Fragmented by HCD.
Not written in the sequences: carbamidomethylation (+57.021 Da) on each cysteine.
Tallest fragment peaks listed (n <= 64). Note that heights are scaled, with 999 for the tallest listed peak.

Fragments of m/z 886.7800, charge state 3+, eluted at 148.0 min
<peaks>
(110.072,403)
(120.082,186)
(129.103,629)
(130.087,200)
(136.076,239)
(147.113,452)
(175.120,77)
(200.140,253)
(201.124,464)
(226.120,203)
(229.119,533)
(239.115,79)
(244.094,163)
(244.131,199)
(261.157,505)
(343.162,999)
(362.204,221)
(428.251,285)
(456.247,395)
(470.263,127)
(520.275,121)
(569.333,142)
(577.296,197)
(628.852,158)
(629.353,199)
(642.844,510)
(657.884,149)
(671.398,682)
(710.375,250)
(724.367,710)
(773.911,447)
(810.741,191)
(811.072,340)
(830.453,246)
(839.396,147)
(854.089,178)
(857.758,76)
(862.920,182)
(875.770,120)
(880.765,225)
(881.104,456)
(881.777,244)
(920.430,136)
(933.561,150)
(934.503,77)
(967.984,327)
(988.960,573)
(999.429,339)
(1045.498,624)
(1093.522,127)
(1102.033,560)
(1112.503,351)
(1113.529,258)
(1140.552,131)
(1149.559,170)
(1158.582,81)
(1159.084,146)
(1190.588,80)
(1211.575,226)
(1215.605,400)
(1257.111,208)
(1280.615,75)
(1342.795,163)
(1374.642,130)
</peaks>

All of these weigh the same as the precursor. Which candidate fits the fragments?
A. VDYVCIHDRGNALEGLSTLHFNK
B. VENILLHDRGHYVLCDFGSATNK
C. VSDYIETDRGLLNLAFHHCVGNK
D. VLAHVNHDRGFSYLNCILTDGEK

(B)

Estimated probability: 90%
Peak annotations:
m/z 110.072: imm. H
m/z 120.082: imm. F
m/z 129.103: y1-H2O+
m/z 130.087: y1-NH3+
m/z 136.076: imm. Y
m/z 147.113: y1+
m/z 201.124: a2+
m/z 229.119: b2+
m/z 244.094: int EN
m/z 244.131: y2-NH3+
m/z 261.157: y2+
m/z 343.162: b3+
m/z 362.204: y3+
m/z 428.251: a4+
m/z 456.247: b4+
m/z 470.263: int ENIL
m/z 520.275: y5+
m/z 569.333: b5+
m/z 577.296: y6+
m/z 642.844: b11++
m/z 724.367: y7+
m/z 773.911: b13++
m/z 810.741: y21+++
m/z 811.072: y21+++ isotope
m/z 830.453: b14++
m/z 839.396: y8+
m/z 862.920: y15++
m/z 880.765: precursor-H2O+++
m/z 881.104: precursor-NH3+++
m/z 920.430: y16++
m/z 934.503: b8+
m/z 967.984: b16++
m/z 988.960: y17++
m/z 999.429: y9+
m/z 1045.498: y18++
m/z 1093.522: y19-NH3++
m/z 1102.033: y19++
m/z 1112.503: y10+
m/z 1140.552: b20-NH3++
m/z 1158.582: y20++
m/z 1159.084: y20++ isotope
m/z 1190.588: b21-H2O++
m/z 1211.575: y11+
m/z 1215.605: y21++
m/z 1374.642: y12+